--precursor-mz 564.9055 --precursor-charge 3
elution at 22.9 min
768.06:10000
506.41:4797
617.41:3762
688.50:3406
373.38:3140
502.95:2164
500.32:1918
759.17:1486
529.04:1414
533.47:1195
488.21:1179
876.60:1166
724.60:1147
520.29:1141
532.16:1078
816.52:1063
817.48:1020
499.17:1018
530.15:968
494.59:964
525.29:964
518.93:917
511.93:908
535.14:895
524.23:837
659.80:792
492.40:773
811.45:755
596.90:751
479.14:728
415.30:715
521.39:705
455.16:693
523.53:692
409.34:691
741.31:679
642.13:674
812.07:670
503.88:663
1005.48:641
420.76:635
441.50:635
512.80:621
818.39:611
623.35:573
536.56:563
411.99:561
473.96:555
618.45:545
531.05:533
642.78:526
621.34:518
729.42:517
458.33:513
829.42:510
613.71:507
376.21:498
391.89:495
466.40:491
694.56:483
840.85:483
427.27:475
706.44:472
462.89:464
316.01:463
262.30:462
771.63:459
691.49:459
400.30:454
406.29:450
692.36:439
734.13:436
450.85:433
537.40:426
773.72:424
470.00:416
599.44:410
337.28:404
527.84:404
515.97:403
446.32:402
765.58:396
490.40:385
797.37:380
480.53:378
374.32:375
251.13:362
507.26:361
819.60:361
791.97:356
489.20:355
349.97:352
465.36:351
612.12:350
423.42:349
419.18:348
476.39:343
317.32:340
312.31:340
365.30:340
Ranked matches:
#1 ASSEKDEEEAEDPEK (prob. 99%)
Mods: none
Chemical formula: C67H105N17O34
Share of listed intensity explained: 32%
Bonds covered: 7 of 14
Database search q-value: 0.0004
Order taken from the database: A1-S2, E4-E8, P13-K15
Annotated peaks:
| m/z | ion |
|---|---|
| 373.38 | y3 |
| 488.21 | y4 |
| 617.41 | y5 |
| 688.50 | y6 |
| 724.60 | y12^2+ |
| 768.06 | y13^2+ |
| 876.60 | b8 |
| 1005.48 | b9 |
| 759.17 | y13-H2O^2+ |
| 494.59 | b9-H2O^2+ |
| 489.20 | y4 isotope |

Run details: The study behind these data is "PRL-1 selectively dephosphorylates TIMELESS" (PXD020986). This sample is of Drosophila melanogaster origin. Conditions of this sample: strain: S2; material: cells, immunoprecipitated gel band. The peptides result from digestion with trypsin. Instrument and fragmentation method: LTQ Orbitrap Elite, CID. Fragment m/z values are accurate only to about 0.5.